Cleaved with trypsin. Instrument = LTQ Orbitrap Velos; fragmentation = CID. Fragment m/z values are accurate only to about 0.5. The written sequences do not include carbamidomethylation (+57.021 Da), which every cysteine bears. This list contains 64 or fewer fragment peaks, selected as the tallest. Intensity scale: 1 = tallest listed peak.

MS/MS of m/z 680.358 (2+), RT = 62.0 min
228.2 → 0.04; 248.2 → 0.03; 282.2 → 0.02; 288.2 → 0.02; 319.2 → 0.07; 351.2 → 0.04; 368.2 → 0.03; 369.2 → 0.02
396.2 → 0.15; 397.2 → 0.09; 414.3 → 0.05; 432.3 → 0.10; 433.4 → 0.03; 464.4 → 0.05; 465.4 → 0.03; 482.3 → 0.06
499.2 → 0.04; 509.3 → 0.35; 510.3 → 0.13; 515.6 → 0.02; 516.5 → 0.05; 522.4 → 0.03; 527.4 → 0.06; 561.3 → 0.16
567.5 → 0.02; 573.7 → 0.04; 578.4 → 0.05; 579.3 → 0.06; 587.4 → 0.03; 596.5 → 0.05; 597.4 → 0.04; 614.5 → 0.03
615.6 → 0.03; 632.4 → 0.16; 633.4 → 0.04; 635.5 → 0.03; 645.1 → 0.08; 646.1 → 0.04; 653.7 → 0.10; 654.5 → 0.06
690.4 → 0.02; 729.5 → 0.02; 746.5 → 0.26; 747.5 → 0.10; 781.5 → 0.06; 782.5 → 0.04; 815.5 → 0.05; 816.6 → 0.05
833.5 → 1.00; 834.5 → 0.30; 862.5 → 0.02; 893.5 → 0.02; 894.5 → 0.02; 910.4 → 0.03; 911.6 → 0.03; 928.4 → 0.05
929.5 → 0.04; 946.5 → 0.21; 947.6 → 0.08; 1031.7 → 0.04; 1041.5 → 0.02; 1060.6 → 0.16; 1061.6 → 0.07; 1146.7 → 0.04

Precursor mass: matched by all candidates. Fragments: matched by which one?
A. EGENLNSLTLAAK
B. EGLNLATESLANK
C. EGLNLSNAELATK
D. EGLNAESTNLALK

C, that is, EGLNLSNAELATK.

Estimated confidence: 99%
Fragment annotation: 248.2 -> y2; 282.2 -> b3-H2O; 319.2 -> y3; 396.2 -> b4-H2O; 432.3 -> y4; 433.4 -> y4 M+1; 509.3 -> b5-H2O; 527.4 -> b5; 561.3 -> y5; 587.4 -> y11^2; 632.4 -> y6; 633.4 -> y6 M+1; 729.5 -> y7-NH3; 746.5 -> y7; 747.5 -> y7 M+1; 815.5 -> y8-H2O; 833.5 -> y8; 834.5 -> y8 M+1; 910.4 -> b9-H2O; 928.4 -> b9; 946.5 -> y9; 947.6 -> y9 M+1; 1041.5 -> b10; 1060.6 -> y10; 1061.6 -> y10 M+1